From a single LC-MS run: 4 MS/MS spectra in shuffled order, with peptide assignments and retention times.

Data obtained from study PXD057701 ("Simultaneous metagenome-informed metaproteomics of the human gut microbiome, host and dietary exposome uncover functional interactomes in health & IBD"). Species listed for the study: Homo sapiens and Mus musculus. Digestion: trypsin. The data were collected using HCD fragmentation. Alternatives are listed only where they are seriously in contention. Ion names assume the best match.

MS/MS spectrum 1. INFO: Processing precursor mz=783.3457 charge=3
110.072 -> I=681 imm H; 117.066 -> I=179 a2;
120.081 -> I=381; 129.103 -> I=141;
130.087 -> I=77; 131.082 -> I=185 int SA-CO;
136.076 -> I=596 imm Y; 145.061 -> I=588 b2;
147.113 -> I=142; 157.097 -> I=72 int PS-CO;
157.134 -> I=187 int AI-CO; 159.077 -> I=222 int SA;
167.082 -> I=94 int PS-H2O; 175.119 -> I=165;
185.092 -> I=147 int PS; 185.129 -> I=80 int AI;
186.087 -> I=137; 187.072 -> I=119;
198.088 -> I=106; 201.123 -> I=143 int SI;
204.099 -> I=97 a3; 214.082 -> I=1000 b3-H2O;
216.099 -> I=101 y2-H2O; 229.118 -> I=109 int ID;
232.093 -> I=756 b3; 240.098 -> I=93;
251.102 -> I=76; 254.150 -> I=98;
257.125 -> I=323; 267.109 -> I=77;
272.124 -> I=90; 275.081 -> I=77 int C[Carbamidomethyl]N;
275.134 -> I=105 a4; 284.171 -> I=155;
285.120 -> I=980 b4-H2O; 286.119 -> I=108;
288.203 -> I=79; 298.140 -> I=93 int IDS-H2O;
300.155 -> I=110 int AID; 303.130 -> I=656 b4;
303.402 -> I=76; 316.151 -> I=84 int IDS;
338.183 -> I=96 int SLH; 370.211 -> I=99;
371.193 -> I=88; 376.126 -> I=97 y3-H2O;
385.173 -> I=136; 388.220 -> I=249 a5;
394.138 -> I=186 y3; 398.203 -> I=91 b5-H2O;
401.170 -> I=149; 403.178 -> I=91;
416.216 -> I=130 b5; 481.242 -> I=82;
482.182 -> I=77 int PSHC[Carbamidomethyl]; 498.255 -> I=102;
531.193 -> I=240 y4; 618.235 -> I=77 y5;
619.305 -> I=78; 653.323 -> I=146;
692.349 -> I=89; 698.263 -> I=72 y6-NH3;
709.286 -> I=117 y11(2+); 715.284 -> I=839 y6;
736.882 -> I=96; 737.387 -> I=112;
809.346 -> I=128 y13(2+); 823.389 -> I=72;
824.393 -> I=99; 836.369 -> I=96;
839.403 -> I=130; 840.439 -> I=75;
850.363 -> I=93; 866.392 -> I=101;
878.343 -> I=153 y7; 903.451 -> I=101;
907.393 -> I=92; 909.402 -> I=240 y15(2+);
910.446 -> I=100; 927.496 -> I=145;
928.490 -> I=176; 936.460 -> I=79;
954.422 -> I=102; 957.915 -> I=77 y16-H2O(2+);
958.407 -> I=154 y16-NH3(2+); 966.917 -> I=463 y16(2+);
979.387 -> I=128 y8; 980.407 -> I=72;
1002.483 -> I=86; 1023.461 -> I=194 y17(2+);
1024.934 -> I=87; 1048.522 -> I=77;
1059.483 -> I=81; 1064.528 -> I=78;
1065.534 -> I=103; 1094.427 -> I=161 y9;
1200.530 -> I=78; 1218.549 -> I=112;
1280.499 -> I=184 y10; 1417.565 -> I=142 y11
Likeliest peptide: SGSAIDSISLHWDTYPSHC[Carbamidomethyl]NT
Certainty: 99%
Other contenders: -
tR = 68.7 min

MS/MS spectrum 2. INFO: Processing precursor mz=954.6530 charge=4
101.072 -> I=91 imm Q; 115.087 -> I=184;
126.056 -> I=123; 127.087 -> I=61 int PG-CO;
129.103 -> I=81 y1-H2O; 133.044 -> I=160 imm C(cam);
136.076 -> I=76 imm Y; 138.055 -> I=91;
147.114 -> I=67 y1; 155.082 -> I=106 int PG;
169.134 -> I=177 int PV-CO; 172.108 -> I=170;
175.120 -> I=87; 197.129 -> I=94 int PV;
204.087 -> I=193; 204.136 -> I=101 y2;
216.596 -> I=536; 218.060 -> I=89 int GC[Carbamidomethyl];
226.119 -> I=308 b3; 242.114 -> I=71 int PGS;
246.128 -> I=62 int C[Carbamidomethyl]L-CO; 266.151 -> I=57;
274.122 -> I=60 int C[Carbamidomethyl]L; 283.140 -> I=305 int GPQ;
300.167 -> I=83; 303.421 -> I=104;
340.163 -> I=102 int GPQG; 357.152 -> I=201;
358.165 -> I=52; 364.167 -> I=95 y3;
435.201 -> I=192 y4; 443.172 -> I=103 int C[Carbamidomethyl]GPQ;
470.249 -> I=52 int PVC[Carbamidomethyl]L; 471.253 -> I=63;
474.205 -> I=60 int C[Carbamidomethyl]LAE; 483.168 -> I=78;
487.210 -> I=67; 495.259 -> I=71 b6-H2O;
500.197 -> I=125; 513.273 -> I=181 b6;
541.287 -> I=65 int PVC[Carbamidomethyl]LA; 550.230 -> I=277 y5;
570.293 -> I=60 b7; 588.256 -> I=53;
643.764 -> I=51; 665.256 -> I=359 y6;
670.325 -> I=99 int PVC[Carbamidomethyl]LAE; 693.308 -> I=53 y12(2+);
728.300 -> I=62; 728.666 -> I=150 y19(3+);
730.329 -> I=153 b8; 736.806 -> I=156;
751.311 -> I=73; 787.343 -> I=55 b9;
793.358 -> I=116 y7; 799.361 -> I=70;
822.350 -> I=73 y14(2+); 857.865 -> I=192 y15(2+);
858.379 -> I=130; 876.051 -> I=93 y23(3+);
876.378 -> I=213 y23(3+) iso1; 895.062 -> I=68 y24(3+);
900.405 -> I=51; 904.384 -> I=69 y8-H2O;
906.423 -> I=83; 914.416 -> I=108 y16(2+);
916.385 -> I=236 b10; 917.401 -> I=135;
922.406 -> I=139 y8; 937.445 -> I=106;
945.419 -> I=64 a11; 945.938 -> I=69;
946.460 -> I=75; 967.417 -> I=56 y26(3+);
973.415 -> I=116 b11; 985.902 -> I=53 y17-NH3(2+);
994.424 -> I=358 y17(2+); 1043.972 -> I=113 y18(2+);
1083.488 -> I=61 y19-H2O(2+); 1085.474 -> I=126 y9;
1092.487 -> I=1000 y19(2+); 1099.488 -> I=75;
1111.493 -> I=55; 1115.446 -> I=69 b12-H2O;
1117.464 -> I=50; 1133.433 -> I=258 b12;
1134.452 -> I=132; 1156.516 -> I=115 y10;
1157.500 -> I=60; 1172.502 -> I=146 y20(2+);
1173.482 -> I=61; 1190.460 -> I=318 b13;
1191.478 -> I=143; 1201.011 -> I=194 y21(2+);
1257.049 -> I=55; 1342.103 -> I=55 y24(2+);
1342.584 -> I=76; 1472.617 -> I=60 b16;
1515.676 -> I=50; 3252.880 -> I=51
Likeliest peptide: APGSSLGC[Carbamidomethyl]GEGC[Carbamidomethyl]GPQGC[Carbamidomethyl]PVC[Carbamidomethyl]LAEETQAYEKN[Deamidated]DAC[Carbamidomethyl]GK
Certainty: 98%
Other contenders: -
tR = 57.6 min

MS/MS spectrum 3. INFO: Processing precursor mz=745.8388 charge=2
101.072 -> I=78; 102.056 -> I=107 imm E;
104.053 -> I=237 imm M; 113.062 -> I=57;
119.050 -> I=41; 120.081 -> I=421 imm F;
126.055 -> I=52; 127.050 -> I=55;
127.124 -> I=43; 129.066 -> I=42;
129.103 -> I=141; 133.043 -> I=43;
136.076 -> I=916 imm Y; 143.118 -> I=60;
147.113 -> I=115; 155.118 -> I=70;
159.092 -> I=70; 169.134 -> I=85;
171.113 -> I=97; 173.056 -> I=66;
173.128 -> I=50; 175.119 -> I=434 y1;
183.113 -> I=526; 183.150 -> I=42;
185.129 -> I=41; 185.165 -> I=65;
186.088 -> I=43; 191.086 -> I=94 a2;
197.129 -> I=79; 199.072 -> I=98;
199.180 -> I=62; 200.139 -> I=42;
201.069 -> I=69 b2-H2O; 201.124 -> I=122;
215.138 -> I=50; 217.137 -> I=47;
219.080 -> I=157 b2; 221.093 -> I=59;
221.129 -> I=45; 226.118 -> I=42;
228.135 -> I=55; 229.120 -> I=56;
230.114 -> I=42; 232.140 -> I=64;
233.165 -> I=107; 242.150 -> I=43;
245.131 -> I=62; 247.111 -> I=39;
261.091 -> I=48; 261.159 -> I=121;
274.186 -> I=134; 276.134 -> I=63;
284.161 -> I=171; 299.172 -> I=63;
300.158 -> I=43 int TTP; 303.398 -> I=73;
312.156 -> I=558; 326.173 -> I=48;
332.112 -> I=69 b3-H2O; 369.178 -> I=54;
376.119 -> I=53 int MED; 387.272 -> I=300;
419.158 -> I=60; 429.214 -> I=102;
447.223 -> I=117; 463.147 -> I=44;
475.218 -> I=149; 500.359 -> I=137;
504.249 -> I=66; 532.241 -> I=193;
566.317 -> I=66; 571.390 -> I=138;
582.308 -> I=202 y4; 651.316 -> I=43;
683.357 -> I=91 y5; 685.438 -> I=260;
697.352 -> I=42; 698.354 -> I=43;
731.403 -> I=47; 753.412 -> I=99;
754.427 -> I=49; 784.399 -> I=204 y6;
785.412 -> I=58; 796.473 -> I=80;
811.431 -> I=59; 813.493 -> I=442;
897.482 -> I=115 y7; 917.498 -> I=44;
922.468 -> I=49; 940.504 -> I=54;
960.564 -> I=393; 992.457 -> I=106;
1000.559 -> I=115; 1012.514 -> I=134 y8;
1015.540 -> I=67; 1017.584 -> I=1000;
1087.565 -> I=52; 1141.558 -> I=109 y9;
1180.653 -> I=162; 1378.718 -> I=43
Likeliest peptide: MSMEDLTTPYFR
Certainty: 99%
Other contenders: -
tR = 77.9 min

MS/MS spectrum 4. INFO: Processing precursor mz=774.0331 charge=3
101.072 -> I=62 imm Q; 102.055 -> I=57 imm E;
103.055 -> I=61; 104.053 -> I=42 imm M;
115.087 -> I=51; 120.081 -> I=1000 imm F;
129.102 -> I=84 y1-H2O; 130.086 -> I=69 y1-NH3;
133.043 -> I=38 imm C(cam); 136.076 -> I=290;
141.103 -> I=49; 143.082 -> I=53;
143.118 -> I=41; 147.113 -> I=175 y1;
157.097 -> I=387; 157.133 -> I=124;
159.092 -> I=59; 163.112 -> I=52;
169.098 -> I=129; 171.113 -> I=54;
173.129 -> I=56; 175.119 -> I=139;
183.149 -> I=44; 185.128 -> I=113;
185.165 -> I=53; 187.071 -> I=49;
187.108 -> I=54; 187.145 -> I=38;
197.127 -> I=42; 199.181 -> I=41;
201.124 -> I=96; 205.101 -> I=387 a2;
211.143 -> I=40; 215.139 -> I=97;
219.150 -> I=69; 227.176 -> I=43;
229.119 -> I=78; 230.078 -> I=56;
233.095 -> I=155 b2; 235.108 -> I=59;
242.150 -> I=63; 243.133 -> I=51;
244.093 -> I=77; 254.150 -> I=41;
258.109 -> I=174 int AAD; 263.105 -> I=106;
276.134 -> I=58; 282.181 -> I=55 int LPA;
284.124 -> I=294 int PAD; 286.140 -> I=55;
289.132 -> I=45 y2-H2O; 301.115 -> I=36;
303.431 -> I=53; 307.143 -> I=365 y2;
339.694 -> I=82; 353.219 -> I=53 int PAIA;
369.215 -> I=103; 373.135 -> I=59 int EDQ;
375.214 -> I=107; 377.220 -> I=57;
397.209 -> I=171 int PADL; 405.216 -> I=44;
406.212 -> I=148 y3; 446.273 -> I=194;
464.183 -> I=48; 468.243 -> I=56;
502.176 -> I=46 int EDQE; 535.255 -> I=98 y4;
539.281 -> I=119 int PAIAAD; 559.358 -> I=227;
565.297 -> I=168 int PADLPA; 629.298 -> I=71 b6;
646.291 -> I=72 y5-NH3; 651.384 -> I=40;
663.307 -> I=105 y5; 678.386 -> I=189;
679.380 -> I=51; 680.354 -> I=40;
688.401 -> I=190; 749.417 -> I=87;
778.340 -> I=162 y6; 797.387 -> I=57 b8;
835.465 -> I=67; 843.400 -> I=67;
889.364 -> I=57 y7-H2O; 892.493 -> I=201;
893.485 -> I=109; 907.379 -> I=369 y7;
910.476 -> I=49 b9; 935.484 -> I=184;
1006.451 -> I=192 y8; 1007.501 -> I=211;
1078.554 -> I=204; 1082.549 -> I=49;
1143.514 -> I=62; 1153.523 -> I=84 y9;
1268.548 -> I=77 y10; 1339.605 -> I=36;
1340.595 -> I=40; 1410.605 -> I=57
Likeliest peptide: TMPADLPAIAADFVEDQEVC[Carbamidomethyl]K
Certainty: 99%
Other contenders: -
tR = 100.3 min